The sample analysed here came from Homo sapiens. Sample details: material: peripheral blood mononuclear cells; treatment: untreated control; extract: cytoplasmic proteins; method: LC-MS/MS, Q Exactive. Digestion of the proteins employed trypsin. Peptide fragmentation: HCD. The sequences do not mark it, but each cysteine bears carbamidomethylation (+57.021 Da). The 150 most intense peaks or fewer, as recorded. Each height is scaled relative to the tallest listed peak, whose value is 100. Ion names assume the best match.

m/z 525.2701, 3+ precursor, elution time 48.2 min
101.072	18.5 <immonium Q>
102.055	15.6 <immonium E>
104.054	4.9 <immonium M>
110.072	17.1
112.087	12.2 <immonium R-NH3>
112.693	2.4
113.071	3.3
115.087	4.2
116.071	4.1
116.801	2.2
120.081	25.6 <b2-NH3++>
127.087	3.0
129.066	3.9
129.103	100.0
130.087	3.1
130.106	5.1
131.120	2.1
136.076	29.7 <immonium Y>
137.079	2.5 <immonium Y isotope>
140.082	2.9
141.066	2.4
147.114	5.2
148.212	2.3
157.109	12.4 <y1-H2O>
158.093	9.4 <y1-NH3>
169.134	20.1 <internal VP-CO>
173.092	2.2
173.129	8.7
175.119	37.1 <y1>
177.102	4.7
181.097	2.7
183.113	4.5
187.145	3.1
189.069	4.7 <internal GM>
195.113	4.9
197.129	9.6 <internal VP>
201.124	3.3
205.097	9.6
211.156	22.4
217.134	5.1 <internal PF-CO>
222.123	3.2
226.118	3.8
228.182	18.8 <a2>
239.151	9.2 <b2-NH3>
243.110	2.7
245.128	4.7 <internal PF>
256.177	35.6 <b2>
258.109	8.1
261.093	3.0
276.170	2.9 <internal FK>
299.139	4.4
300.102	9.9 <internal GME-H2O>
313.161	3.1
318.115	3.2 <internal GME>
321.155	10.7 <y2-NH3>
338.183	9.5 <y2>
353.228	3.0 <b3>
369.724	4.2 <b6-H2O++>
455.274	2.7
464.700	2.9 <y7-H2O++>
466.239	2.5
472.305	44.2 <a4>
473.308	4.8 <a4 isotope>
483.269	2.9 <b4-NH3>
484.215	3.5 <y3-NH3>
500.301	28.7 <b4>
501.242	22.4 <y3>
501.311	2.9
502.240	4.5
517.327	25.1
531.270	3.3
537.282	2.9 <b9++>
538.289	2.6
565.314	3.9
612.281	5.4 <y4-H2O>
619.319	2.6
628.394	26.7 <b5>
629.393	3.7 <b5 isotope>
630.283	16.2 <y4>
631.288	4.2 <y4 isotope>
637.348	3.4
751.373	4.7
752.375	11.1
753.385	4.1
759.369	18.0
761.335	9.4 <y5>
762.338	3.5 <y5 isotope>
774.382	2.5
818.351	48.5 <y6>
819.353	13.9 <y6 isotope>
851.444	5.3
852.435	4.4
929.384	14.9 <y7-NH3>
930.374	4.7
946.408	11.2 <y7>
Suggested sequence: RVPFKQGMEYYR [high, 99%]
Modified residues: none
Observed mass: 1572.788 Da
Order not fixed by the main ion series: R1-V2